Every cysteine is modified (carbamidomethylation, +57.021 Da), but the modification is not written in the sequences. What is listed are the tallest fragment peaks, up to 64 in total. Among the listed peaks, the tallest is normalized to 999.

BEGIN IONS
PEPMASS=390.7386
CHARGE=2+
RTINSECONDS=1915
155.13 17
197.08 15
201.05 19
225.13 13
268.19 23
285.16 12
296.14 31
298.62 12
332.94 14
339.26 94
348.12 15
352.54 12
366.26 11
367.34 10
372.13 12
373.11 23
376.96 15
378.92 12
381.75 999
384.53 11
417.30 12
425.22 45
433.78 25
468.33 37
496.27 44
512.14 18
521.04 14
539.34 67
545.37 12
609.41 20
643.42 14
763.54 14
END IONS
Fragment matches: y2 +LK(+8) at 268.19, y3 +A at 339.26, y4 +E at 468.33, y5 +A at 539.34, b3-NH3 at 296.14, b4-NH3 at 425.22, b5-NH3 at 496.27, parent-H2O(2+) at 381.75
Proposed peptides:
1) QIAEALK(+8) - firm, 99%
Mods: a heavy SILAC label on K7; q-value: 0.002; Measured neutral mass: 779.463 Da; Order not shown by the fragments: Q1-I2, L6-K7

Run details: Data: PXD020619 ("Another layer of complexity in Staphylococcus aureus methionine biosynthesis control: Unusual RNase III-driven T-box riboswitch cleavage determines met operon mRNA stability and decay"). The material is from Staphylococcus aureus subsp. aureus str. Newman. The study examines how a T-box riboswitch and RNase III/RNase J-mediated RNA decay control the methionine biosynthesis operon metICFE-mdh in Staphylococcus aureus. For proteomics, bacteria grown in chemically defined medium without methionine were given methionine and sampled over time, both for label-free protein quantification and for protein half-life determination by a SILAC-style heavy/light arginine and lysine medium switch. The digest was prepared with trypsin. Fragmented using CID. Fragment m/z values are accurate only to about 0.5.